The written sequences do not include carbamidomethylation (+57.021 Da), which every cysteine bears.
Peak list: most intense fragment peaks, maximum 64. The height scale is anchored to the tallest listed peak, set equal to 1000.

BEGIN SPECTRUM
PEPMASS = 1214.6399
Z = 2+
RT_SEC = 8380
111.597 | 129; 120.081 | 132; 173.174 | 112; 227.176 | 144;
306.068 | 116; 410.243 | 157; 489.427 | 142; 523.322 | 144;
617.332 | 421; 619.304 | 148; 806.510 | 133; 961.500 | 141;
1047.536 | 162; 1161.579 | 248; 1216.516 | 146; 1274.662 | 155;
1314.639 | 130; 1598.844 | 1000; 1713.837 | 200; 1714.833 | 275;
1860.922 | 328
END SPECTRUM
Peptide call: LLGGNIFDPLNLNSLLDEEVSR, fairly confident
Mods: none; Calculated monoisotopic mass: 2427.2646 Da; Precursor mass error: +0.3 ppm; Protein: 7SK snRNA methylphosphate capping enzyme (MEPCE, Q7L2J0); Protein positions: 186-207; Protein's organism: Homo sapiens; Neutral mass: 2427.265 Da; Peptide ends: one end was not made by the enzyme; Order taken from the database: G3-I6, F7-D8, P9-N11, S14-D17, E18-R22
Matched peaks: 1598.844 is y14 | 1860.922 is y16 | 1161.579 is y10 | 1047.536 is y9 | 1274.662 is y11 | 619.304 is y5 | 227.176 is b2 | 120.081 is imm F

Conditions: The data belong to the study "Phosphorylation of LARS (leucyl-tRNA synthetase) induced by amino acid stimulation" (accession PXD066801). Sample organism: Homo sapiens. Experimental condition: strain: HEK293T; material: cells; genotype: overexpression of FLAG-tagged LARS; extract: anti-FLAG affinity purification, in-gel digest of LARS band. Protein cleavage by trypsin. Acquisition was done on Orbitrap Eclipse.